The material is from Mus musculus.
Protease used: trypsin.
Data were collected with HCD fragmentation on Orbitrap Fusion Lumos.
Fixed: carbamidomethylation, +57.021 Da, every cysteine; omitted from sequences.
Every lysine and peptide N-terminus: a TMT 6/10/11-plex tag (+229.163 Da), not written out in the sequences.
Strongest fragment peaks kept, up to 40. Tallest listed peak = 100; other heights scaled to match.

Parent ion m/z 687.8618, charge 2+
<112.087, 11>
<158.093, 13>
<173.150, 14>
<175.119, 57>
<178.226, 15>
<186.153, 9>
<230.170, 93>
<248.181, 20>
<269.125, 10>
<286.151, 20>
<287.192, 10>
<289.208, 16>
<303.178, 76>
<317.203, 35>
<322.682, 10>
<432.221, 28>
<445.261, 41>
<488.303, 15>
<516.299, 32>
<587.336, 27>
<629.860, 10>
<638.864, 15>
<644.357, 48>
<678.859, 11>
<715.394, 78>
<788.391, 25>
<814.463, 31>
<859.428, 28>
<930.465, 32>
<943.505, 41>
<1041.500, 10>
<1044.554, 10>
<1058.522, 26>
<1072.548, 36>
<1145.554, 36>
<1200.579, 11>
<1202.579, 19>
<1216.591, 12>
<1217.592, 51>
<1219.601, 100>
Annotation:
  175.119 y1
  303.178 y2
  432.221 y3
  788.391 y7
  859.428 y8
  930.465 y9
  1058.522 y10
  317.203 b1
  445.261 b2
  516.299 b3
  587.336 b4
  644.357 b5
  715.394 b6
  814.463 b7
  943.505 b8
  1072.548 b9
  158.093 y1-NH3
  286.151 y2-NH3
  1041.500 y10-NH3
  289.208 a1
  488.303 a3
  1044.554 a9
  678.859 p-H2O(2+)
  112.087 immonium R-NH3
  230.170 tag ion
Possible peptides:
1. SQAAGAVEEQR (prob. 0.99)
Formula: C53[13C]4H96N17[15N]O21
Monoisotopic mass: 1373.7102 Da
Mass error: -0.8 ppm
Cleavages seen: 10 of 10
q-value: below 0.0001
Protein: Protein KTI12 homolog (Kti12, Q9D1R2)
Position in protein: 144-154
Observed mass: 1373.709 Da